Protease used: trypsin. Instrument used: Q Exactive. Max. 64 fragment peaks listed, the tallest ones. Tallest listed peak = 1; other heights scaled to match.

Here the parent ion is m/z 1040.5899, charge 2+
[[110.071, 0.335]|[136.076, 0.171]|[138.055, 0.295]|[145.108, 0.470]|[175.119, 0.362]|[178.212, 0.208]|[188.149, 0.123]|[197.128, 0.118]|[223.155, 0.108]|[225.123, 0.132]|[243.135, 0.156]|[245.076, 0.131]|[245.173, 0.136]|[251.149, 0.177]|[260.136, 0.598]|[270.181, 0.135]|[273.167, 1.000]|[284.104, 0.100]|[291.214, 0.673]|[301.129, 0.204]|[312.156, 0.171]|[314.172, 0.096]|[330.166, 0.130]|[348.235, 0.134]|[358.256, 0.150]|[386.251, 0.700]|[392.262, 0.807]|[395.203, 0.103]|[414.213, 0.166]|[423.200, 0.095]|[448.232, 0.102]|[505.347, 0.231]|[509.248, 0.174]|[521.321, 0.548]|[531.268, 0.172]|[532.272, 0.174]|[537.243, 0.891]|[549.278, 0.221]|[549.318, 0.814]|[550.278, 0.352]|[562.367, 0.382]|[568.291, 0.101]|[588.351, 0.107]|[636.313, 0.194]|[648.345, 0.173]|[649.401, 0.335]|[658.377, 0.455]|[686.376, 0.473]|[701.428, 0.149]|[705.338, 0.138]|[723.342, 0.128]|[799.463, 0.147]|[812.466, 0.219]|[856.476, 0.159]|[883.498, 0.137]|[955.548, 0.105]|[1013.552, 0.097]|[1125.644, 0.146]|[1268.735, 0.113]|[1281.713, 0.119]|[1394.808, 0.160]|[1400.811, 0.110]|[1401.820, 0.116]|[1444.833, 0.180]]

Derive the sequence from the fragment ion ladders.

Precursor at m/z 1040.5899 and 2+, hence neutral mass 2079.165 Da.

y ladder (C-terminus first), start = water + proton (19.018):
y1 291.214: +272.196 = K(+144.10)
y2 392.262: +101.048 = T
y3 505.347: +113.085 = L/I
y4 562.367: +57.020 = G
y5 649.401: +87.034 = S
y6 812.466: +163.065 = Y
y7 883.498: +71.032 = A
y9 1125.644: +242.146 = a gap consistent with E + L/I
y ion 1394.808: +269.164 = residues not identified by this step
From: last y ion; to: whole peptide (MH+); difference: 685.36 = residues not identified by this step

Reading from the N-terminal end, the b series starts at a proton (1.007):
b1 273.167: +272.160 = Q with the terminal +144.10
b2 386.251: +113.084 = L/I
b3 549.318: +163.067 = Y
b4 686.376: +137.058 = H
b5 799.463: +113.087 = L/I
b6 856.476: +57.013 = G
b7 955.548: +99.072 = V

The steps fix [iTRAQ4plex]-QLYHLGV[242.146]AYSGLTK[iTRAQ4plex], where a mass stands for residues that they leave open. I and L are not distinguished.

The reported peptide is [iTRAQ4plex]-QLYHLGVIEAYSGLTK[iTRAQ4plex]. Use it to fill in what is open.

- IE: calculated 242.127, observed 242.146
The whole peptide comes to 2079.161 Da, against 2079.165 measured.

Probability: 99%
Identified fragments: 110.07 is imm(H), 136.08 is imm(Y), 145.11 is cleaved tag, 223.16 is internal-HL-CO, 225.12 is internal-IE-H2O, 243.14 is internal-IE, 245.17 is a1, 251.15 is internal-HL, 270.18 is internal-LGV, 273.17 is b1, 291.21 is y1, 301.13 is internal-YH, 314.17 is internal-IEA, 358.26 is a2, 386.25 is b2, 392.26 is y2, 414.21 is internal-LYH, 505.35 is y3, 521.32 is a3, 549.32 is b3, 562.37 is y4, 649.40 is y5, 658.38 is a4, 686.38 is b4, 799.46 is b5, 812.47 is y6, 856.48 is b6, 883.50 is y7, 955.55 is b7, 1125.64 is y9, 1268.74 is b10, 1281.71 is y11, 1394.81 is y12